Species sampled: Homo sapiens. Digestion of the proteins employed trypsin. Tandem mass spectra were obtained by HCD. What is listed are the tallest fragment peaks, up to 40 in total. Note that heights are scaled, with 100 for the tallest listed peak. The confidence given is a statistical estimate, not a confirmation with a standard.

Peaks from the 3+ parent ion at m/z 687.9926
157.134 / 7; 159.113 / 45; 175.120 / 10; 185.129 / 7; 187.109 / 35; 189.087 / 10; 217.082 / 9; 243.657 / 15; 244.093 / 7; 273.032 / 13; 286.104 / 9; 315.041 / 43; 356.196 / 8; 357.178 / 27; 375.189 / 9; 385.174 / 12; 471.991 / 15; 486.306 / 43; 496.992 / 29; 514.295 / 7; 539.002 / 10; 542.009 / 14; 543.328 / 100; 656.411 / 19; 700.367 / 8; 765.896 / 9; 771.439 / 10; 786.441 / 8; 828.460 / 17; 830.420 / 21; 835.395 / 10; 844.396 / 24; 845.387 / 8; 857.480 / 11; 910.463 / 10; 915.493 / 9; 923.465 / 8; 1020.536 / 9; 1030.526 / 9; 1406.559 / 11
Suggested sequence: SVSTPSEAGSQ(+0.98)DSGDLGPLTR (confidence 99%)
PTMs: deamidation on Q11
Calculated monoisotopic mass: 2060.9498 Da
Intensity explained: 62%
Bond coverage: 10 of 20
From protein: Cytoplasmic dynein 1 intermediate chain 1 (DYNC1I1, O14576)
Location: 102-122
Organism: Homo sapiens
Precursor neutral mass: 2060.956 Da
Order not shown by the fragments: S1-V2, S3-T4, P5-Q11, P18-T20
Peak identities:
157.134 / 7 = ?; 159.113 / 45 = a2; 175.120 / 10 = y1; 185.129 / 7 = ?; 187.109 / 35 = b2; 189.087 / 10 = int ST; 217.082 / 9 = int SE; 243.657 / 15 = y4++; 244.093 / 7 = ?; 273.032 / 13 = ?; 286.104 / 9 = ?; 315.041 / 43 = ?; 356.196 / 8 = ?; 357.178 / 27 = b4-H2O; 375.189 / 9 = b4; 385.174 / 12 = int PSEA; 471.991 / 15 = ?; 486.306 / 43 = y4; 496.992 / 29 = ?; 514.295 / 7 = ?; 539.002 / 10 = ?; 542.009 / 14 = ?; 543.328 / 100 = y5; 656.411 / 19 = y6; 700.367 / 8 = ?; 765.896 / 9 = ?; 771.439 / 10 = y7; 786.441 / 8 = ?; 828.460 / 17 = y8; 830.420 / 21 = ?; 835.395 / 10 = y17-H2O++; 844.396 / 24 = y17++; 845.387 / 8 = ?; 857.480 / 11 = ?; 910.463 / 10 = ?; 915.493 / 9 = y9; 923.465 / 8 = ?; 1020.536 / 9 = ?; 1030.526 / 9 = y10; 1406.559 / 11 = b15